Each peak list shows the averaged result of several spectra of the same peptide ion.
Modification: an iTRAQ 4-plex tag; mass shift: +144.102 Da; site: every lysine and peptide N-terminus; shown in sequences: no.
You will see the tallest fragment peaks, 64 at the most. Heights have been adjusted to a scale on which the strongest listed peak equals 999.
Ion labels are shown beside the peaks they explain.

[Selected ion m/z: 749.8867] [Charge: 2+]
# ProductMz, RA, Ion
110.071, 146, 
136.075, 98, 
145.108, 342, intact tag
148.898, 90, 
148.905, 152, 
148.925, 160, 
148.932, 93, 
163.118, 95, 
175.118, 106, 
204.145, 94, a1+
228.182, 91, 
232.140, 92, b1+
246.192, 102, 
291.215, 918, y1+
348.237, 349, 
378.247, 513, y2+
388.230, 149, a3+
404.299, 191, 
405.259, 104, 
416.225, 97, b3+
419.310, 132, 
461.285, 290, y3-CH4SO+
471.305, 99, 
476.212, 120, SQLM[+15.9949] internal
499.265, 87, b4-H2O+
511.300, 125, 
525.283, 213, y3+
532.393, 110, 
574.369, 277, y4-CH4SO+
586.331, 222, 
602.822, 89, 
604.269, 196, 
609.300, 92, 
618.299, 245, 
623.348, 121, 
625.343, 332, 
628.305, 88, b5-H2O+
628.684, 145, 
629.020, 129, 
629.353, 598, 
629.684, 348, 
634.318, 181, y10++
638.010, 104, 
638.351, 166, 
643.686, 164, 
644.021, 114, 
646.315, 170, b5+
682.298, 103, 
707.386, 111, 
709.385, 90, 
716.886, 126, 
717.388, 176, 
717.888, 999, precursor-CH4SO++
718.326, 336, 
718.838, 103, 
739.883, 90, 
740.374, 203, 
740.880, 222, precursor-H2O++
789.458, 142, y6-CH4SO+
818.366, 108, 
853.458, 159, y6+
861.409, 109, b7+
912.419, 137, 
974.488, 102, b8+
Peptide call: SPSTESQLM[+15.9949]SK
Confidence in the match: 0.99
Elemental formula: C56[13C]6H107N15[15N]2O23S
Monoisotopic mass: 1497.7588 Da
Stretches of unproven order: P2-S3, T4-E5, S6-Q7

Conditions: Organism(s): Plasmodium falciparum. MS/MS fragmentation: HCD.